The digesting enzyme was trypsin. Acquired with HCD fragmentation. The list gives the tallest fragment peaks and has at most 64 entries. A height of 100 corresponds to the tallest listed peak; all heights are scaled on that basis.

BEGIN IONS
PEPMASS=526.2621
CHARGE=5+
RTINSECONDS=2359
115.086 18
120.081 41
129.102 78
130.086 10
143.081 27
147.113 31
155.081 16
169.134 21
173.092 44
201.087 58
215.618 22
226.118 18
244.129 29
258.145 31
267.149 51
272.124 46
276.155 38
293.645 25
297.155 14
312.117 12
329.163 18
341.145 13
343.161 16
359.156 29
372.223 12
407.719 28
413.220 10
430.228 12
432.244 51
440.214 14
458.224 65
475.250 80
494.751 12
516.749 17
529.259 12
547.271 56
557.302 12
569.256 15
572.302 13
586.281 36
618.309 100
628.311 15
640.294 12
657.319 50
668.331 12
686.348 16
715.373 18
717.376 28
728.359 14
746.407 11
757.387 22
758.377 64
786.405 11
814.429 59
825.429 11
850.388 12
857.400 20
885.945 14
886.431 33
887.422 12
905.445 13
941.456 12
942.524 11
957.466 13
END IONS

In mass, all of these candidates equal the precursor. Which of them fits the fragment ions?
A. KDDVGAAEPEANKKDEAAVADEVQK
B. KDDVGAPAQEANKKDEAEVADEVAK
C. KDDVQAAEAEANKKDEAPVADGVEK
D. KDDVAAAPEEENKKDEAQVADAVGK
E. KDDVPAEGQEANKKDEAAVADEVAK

KDDVQAAEAEANKKDEAPVADGVEK, choice C.

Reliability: 99%
Identified fragments: 115.086 = internal-AA-CO; 129.102 = y(1)-H2O; 130.086 = y(1)-NH3; 143.081 = internal-AA; 147.113 = y(1); 173.092 = internal-AE-CO; 201.087 = internal-AE; 226.118 = b(2)-H2O; 244.129 = b(2); 258.145 = y(2)-H2O; 272.124 = internal-AAE; 276.155 = y(2); 293.645 = b(5)++; 329.163 = b(6)++; 341.145 = b(3)-H2O; 343.161 = internal-DVQ; 359.156 = b(3); 372.223 = internal-KKD; 407.719 = y(8)++; 430.228 = a(4); 432.244 = y(4); 440.214 = b(4)-H2O; 458.224 = b(4); 529.259 = y(5)-H2O; 547.271 = y(5); 569.256 = b(5)-NH3; 586.281 = b(5); 618.309 = y(6); 640.294 = b(6)-NH3; 657.319 = b(6); 717.376 = y(7); 728.359 = b(7); 814.429 = y(8); 857.400 = b(8); 885.945 = y(17)++; 941.456 = y(18)-H2O++